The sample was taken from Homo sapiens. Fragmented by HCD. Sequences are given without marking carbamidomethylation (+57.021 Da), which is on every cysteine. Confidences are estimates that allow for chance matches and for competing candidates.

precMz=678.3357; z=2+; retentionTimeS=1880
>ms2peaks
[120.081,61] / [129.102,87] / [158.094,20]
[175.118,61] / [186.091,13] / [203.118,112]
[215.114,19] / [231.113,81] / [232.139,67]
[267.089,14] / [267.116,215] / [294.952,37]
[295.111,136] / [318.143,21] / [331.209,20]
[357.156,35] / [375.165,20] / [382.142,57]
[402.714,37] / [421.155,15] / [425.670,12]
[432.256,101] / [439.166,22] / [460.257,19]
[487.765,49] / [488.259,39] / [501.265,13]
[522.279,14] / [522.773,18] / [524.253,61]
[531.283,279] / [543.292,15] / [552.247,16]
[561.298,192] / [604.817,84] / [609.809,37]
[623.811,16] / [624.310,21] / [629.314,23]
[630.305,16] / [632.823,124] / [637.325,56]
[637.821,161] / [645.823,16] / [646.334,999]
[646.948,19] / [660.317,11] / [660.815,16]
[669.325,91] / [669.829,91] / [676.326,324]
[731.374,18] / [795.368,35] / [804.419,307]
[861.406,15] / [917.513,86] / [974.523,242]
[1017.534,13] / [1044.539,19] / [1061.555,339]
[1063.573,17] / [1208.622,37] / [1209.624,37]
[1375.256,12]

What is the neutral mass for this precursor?
That works out to 1354.657 Da: (m/z − 1.00728) × 2.

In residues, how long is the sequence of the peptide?
Residue count: 12.

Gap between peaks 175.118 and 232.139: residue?
Measured gap 57.021 versus residue mass 57.021: a match to glycine (G).

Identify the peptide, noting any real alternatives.
M[Oxidation]FSGLKDETVGR
Match confidence: 99%

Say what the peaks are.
{"precursor-CH4SO++": 646.33, "y10": 1061.56, "y6": 676.33, "y7": 804.42, "y10++": 531.28, "y9": 974.52, "a2": 267.12, "y5": 561.30, "b2": 295.11, "y4": 432.26, "precursor-H2O++ iso1": 669.83, "precursor-H2O++": 669.33, "y8": 917.51, "y11++": 604.82, "b2-CH4SO": 231.11, "y2": 232.14, "a5": 524.25, "immonium F": 120.08, "y1": 175.12, "b3": 382.14, "y9++": 487.77, "y11 iso1": 1209.62, "y7++": 402.71, "y11": 1208.62, "b7": 795.37, "b4": 439.17, "b3-CH4SO": 318.14, "b4-CH4SO": 375.17, "y3": 331.21, "y1-NH3": 158.09, "y10-NH3": 1044.54, "y2-NH3": 215.11, "y10-NH3++": 522.77, "b7-CH4SO": 731.37, "b5": 552.25, "b4-H2O": 421.16, "y5-H2O": 543.29, "y10-H2O++": 522.28}

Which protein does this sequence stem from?
Protein XRP2 (RP2, O75695), residues 41 to 52.

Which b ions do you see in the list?
b2, b3, b4, b5 and b7.

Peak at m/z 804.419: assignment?
The peak at m/z 804.419 is y7: the last 7 residues (KDETVGR), charge 1+.